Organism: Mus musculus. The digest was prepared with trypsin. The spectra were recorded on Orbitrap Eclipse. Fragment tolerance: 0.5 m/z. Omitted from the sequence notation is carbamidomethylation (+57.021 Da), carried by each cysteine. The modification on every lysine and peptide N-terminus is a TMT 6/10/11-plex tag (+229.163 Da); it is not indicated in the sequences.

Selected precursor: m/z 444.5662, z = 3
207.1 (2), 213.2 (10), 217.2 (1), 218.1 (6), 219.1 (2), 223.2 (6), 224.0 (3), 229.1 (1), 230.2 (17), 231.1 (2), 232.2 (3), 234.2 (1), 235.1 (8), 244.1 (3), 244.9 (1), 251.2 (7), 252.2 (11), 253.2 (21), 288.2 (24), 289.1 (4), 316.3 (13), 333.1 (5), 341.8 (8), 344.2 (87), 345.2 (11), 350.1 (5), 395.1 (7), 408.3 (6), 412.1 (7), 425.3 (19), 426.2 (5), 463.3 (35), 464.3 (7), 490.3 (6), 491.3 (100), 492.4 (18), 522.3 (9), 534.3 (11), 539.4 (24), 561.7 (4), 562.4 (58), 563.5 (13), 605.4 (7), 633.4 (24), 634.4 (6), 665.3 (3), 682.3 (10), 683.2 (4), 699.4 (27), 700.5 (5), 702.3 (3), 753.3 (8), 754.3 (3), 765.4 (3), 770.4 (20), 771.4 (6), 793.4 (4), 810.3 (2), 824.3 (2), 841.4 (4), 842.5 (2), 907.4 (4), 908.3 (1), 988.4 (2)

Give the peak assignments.
y2 +LR (288.2) | y3 +H (425.3) | y3++ (213.2) | y4 +N (539.4) | y5 +C (699.4) | y6 +A (770.4) | y7 +A (841.4) | y8 +F (988.4) | b1 +N (344.2) | b2 +F (491.3) | b3 +A (562.4) | b4 +A (633.4) | b5 +C (793.4) | b6 +N (907.4) | y3-NH3 (408.3) | y4-NH3 (522.3) | a1 (316.3) | a2 (463.3) | a3 (534.3) | y3 13C (426.2) | b2 13C (492.4) | b3 13C (563.5) | b4 13C (634.4) | y5 13C (700.5) | y6 13C (771.4) | y7 13C (842.5) | b6 13C (908.3)

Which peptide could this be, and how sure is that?
NFAACNHLR
Confidence in the match: 99%

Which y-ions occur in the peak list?
y2, y3, y4, y5, y6, y7 and y8.

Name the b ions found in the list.
b1, b2, b3, b4, b5 and b6.

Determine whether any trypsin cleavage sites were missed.
No site was missed.

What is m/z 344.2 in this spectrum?
The ion observed at m/z 344.2 is b1. It represents the first residue (N), charge 1+.